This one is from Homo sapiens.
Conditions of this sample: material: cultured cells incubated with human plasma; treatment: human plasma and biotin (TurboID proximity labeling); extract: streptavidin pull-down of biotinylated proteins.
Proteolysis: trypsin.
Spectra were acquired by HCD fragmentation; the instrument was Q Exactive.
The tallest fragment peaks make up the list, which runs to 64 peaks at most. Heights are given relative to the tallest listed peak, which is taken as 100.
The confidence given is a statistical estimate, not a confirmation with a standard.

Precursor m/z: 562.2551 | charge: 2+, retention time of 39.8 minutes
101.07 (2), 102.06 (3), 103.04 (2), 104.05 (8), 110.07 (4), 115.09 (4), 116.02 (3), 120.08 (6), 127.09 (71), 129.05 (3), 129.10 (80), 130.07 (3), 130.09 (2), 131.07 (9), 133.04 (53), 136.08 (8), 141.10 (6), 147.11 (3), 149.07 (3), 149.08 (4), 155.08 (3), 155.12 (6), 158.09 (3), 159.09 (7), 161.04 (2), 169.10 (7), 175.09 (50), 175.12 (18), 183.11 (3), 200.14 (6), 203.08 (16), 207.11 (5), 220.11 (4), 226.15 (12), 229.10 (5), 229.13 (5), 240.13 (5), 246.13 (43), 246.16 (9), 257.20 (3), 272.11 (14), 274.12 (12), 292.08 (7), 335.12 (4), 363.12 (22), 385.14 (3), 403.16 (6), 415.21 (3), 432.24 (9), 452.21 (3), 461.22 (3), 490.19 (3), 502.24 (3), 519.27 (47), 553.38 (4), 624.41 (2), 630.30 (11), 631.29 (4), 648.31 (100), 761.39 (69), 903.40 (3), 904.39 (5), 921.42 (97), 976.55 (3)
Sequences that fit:
1. AMC(cam)IESWAR (0.99)
Modifications: carbamidomethylation on C3 | Calculated mass: 1122.4950 Da | Matched intensity: 67% | Bonds covered: 7 of 8 | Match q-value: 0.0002 | Protein: GPI ethanolamine phosphate transferase 3, catalytic subunit (PIGO, Q8TEQ8) | Protein's organism: Homo sapiens | Measured neutral mass: 1122.496 Da
Fragment matches: 102.06 -> imm E, 104.05 -> imm M, 133.04 -> imm C(cam), 158.09 -> y1-NH3, 159.09 -> imm W, 175.09 -> a2, 175.12 -> y1, 203.08 -> b2, 229.13 -> y2-NH3, 246.13 -> internal-C(cam)I-CO, 246.16 -> y2, 274.12 -> internal-C(cam)I, 292.08 -> internal-MC(cam), 335.12 -> a3, 363.12 -> b3, 403.16 -> internal-C(cam)IE, 415.21 -> y3-NH3, 432.24 -> y3, 452.21 -> y7-H2O^2+, 461.22 -> y7^2+, 490.19 -> internal-C(cam)IES, 502.24 -> y4-NH3, 519.27 -> y4, 630.30 -> y5-H2O, 648.31 -> y5, 761.39 -> y6, 904.39 -> y7-NH3, 921.42 -> y7